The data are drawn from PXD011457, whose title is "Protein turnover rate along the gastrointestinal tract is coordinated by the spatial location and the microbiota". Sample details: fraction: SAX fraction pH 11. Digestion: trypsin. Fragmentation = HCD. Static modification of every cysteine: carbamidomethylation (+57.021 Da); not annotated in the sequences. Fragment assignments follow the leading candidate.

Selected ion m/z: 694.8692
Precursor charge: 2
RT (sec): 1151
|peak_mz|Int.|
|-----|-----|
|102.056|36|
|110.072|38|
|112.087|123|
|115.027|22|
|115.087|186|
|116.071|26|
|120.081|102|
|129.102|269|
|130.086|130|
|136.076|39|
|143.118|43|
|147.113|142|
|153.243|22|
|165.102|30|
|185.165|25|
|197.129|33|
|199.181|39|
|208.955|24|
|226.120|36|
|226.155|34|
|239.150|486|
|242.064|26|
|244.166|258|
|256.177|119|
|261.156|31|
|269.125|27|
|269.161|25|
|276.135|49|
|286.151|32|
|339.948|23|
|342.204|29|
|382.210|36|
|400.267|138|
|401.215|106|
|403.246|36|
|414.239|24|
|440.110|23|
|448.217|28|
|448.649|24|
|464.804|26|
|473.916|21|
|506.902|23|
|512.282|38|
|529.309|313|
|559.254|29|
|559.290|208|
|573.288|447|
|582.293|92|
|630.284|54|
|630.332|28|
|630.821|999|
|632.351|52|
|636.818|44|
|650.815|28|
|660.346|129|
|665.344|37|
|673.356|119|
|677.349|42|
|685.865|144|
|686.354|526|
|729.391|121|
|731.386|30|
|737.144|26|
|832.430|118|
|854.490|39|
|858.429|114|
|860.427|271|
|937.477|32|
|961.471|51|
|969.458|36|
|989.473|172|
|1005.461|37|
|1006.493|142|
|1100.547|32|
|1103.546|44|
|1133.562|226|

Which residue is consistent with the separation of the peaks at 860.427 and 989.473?
The gap equals 129.046 and corresponds to glutamate (E), which has a residue mass of 129.043.

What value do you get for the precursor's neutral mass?
It comes to 1387.724 Da, via (m/z − 1.00728) × 2.

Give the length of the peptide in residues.
11 residues in total.

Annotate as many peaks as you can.
686.354 precursor-NH3++ | 239.150 b2-NH3 | 573.288 b9++ | 529.309 y4 | 860.427 b7 | 129.102 y1-H2O | 244.166 y2 | 1133.562 y9 | 989.473 b8 | 685.865 precursor-H2O++ | 147.113 y1 | 400.267 y3 | 130.086 y1-NH3 | 660.346 b5 | 112.087 imm R-NH3 | 729.391 y6 | 256.177 b2 | 832.430 a7 | 858.429 y7 | 120.081 imm F | 632.351 a5 | 961.471 a8 | 276.135 internal FQ | 636.818 y10-NH3++ | 512.282 y4-NH3 | 102.056 imm E | 403.246 b3 | 969.458 y8-NH3 | 226.155 y2-H2O | 286.151 internal ER | 731.386 b6

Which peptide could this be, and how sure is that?
- VRFQEAEERPK (confidence 0.99)